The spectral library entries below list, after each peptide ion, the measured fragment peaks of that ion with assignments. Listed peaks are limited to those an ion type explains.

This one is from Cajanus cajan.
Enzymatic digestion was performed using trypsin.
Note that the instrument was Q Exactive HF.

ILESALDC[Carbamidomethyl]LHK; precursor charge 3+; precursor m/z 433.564
(130.086; 50) y1-NH3+
(147.113; 91) y1+
(199.180; 83) a2+
(266.162; 41) y2-H2O+
(284.172; 78) y2+
(526.210; 17) internal-DC[Carbamidomethyl]LH
(557.285; 44) y4+
(672.313; 100) y5+
(785.396; 43) y6+
(943.464; 38) y8+
Chance of being right: 99%

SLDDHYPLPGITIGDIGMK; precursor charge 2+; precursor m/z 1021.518
(147.113; 14) y1+
(225.099; 7) internal-DH-CO
(253.093; 15) internal-DH
(273.135; 14) internal-HY-CO
(278.152; 7) y2+
(301.129; 15) internal-HY
(335.174; 31) y3+
(368.121; 8) internal-DDH
(448.260; 32) y4+
(540.242; 76) a5+
(550.226; 12) b5-H2O+
(568.237; 82) b5+
(620.308; 28) y6+
(703.305; 59) a6+
(713.288; 15) b6-H2O+
(731.299; 88) b6+
(733.392; 15) y7+
(834.444; 28) y8+
(941.433; 28) b8+
(986.536; 23) y10-H2O+
(1083.586; 13) y11-H2O+
(1101.597; 100) y11+
(1208.591; 13) b11+
(1311.736; 99) y13+
(1474.798; 12) y14+
(1475.800; 17) y14+ isotope
Chance of being right: 99%

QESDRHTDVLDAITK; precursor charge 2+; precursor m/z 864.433
(130.087; 17) y1-NH3+
(147.113; 31) y1+
(230.150; 25) y2-H2O+
(248.161; 91) y2+
(361.244; 21) y3+
(432.281; 33) y4+
(476.199; 17) b8-H2O++
(476.693; 34) b8-NH3++
(485.205; 25) b8++
(526.231; 9) b9-NH3++
(534.740; 36) b9++
(547.309; 8) y5+
(582.276; 7) b10-H2O++
(591.285; 9) b10++
(639.789; 56) b11-H2O++
(640.284; 100) b11-NH3++
(648.795; 90) b11++
(675.309; 26) b12-H2O++
(675.805; 40) b12-NH3++
(684.314; 57) b12++
(759.466; 8) y7+
(855.428; 23) prec-H2O++
(855.920; 46) prec-NH3++
(952.379; 9) b8-NH3+
(969.408; 43) b8+
(1181.553; 8) b10+
(1279.560; 23) b11-NH3+
(1296.585; 52) b11+
(1350.599; 8) b12-NH3+
(1367.621; 25) b12+
(1452.716; 9) a13+
(1463.685; 18) b13-NH3+
(1480.701; 18) b13+
Chance of being right: 99%